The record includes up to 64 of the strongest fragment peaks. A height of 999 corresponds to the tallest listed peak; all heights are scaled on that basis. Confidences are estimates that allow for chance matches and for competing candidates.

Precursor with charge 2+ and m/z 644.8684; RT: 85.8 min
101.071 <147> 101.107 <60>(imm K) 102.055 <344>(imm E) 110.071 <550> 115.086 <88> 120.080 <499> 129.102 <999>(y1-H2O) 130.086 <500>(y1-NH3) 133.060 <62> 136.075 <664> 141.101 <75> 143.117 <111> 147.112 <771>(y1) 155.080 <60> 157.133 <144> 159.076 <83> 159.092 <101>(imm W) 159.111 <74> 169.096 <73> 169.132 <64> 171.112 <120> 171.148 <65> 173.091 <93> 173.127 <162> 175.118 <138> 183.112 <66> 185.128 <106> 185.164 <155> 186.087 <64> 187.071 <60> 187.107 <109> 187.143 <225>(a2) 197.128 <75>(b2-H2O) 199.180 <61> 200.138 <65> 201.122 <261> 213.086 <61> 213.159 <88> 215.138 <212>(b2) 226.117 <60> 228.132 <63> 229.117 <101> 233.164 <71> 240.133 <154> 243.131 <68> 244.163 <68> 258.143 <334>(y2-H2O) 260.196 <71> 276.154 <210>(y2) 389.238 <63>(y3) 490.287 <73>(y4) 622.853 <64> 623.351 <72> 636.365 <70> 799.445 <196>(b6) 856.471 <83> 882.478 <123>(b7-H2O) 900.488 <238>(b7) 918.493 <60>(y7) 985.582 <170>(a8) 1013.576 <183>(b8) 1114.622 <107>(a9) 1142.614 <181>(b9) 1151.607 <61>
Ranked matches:
1) TLRIWETLEK (almost certain)
Modified residues: none; Elemental formula: C59H97N15O17; Calculated monoisotopic mass: 1287.7187 Da; Bond coverage: 6 of 9; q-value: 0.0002

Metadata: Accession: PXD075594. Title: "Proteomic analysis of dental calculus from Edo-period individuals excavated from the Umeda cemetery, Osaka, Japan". Recorded for this sample: organism: Homo sapiens; material: dental calculus (archaeological). Enzymatic digestion was performed using trypsin. The mass spectrometer used was Q Exactive Plus, with HCD as the fragmentation method.